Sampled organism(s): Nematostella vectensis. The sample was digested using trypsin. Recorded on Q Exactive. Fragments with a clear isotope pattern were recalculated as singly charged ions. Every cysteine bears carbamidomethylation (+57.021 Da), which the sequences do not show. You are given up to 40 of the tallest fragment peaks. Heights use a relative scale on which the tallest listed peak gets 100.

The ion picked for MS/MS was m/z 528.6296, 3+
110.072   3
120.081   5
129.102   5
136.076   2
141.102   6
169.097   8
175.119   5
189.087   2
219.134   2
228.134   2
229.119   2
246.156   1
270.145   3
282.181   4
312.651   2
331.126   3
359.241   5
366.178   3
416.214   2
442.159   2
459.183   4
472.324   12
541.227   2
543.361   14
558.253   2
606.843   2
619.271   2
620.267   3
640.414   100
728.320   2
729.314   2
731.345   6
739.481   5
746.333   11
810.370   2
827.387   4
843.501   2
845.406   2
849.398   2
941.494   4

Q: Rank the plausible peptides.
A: {"STVQTNDVVPAIIAR": 0.99}

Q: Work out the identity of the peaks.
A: 175.119: y1; 246.156: y2; 359.241: y3; 472.324: y4; 543.361: y5; 640.414: y6; 739.481: y7; 189.087: b2; 416.214: b4; 746.333: b7; 845.406: b8; 270.145: b3-H2O; 728.320: b7-H2O; 827.387: b8-H2O; 141.102: internal PA-CO; 169.097: internal PA; 228.134: internal VQ; 282.181: internal PAI; 331.126: internal TND; 459.183: internal QTND